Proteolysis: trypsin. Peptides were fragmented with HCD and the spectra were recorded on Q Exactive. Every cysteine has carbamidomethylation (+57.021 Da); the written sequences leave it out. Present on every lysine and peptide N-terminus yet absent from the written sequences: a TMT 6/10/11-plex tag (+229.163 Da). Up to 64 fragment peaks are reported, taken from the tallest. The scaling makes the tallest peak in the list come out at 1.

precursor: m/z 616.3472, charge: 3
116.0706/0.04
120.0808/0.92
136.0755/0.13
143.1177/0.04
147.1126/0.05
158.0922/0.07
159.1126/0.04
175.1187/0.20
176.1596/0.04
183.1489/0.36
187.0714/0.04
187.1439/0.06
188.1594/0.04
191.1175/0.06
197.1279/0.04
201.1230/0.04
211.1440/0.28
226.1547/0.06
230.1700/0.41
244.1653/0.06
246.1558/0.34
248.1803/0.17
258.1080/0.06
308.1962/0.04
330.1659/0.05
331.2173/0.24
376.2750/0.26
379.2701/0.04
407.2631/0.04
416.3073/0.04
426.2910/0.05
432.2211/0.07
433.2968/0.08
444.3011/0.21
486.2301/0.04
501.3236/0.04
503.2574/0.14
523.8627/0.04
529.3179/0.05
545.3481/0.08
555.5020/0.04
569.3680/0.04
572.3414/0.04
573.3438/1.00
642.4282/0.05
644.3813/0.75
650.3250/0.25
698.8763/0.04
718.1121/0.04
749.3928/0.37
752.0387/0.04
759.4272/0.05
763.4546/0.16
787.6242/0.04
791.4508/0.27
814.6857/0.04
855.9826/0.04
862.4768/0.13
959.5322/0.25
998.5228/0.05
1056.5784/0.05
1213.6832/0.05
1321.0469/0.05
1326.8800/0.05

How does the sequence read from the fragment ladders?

The precursor at m/z 616.3472, charge 3+, has a neutral mass of 1846.020 Da.

y ions: C-terminus first, starting mass water plus a proton (19.018):
y1 175.1187: +156.1009 = R
y2 246.1558: +71.0371 = A
y 432.2211: +186.0653 = a gap that could be W, or A + D, or E + G
y 503.2574: +71.0363 = A
y 650.3250: +147.0676 = F
y 749.3928: +99.0678 = V
y 862.4768: +113.0840 = L/I
y 959.5322: +97.0554 = P
y 1056.5784: +97.0462 = P
From the final y ion to the full peptide (MH+): 790.45 = a stretch of undetermined residues

b-ion ladder, read starting at the N-terminus, from a single proton (1.007):
b1 331.2173: +330.2100 = T with the terminal +229.16
b2 444.3011: +113.0838 = L/I
b3 573.3438: +129.0427 = E
b4 644.3813: +71.0375 = A
b5 791.4508: +147.0695 = F

The steps fix TLEAFPPLVFA{186.0653}AR, where a mass stands for residues that they leave open. L is written for L/I.

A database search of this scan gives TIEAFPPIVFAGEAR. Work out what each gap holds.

- GE: calculated 186.064, observed 186.0653
Peptide mass: 1846.019 Da (calculated).

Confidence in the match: very high, 99%
Identified fragments:
120.0808	immonium F
158.0922	y1-NH3
175.1187	y1
183.1489	int. PI-CO
187.0714	int. GE
211.1440	int. PI
230.1700	whole tag
246.1558	y2
258.1080	int. AGE
308.1962	int. PPI
331.2173	b1
407.2631	int. PPIV
416.3073	a2
426.2910	b2-H2O
432.2211	y4
444.3011	b2
486.2301	y5-NH3
503.2574	y5
545.3481	a3
573.3438	b3
644.3813	b4
650.3250	y6
749.3928	y7
763.4546	a5
791.4508	b5
862.4768	y8
959.5322	y9
1056.5784	y10